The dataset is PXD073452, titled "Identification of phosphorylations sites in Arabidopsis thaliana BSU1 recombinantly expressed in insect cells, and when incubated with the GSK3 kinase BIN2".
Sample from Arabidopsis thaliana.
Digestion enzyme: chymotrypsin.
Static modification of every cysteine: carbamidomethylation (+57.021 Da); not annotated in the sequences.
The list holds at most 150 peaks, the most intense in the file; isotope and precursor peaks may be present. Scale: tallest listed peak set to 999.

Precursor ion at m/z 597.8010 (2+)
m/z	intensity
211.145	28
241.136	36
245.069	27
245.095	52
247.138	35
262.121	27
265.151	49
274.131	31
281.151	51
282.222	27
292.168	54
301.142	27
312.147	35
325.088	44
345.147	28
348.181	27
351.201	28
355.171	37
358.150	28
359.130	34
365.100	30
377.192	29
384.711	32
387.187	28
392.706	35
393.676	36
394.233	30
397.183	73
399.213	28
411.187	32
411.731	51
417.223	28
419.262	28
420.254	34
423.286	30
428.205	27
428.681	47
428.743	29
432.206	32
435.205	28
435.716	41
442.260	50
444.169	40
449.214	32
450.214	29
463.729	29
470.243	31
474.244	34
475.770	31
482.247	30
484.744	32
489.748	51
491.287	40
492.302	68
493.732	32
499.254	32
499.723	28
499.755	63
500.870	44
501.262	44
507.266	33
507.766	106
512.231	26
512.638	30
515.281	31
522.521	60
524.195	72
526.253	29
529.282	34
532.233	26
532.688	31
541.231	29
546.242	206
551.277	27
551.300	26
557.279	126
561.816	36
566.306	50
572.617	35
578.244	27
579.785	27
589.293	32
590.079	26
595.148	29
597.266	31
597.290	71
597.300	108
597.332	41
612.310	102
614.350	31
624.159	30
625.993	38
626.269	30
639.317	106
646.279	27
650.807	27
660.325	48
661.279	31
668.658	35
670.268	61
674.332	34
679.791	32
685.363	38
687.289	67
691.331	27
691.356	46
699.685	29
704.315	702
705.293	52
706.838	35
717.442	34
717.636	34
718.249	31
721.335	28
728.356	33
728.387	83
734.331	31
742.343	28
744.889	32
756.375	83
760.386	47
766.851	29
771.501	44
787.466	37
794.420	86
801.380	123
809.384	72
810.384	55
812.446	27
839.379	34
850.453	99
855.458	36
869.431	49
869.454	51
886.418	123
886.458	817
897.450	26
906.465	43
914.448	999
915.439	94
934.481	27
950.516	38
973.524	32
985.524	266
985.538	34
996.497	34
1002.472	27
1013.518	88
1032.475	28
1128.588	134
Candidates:
  SANQRM[Oxidation]PLVY (almost certain, 99%)
PTMs: oxidation on M6
Error: +1.0 ppm
Bond coverage: 6 of 9
Specificity: one end was not made by the enzyme
Fragment matches: 281.151 y2 +VY; 394.233 y3 +L; 491.287 y4 +P; 794.420 y6 +RM[Oxidation]; 557.279 b5; 704.315 b6 +M[Oxidation]; 801.380 b7 +P; 914.448 b8 +L; 1013.518 b9 +V; 507.266 b9++; 687.289 b6-NH3; 850.453 b8-CH4SO; 449.214 b8-NH3++; 996.497 b9-NH3; 529.282 a5; 886.458 a8; 985.524 a9; 589.293 p-NH3++; 399.213 internal NQR; 432.206 internal QRM[Oxidation]; 546.242 internal NQRM[Oxidation]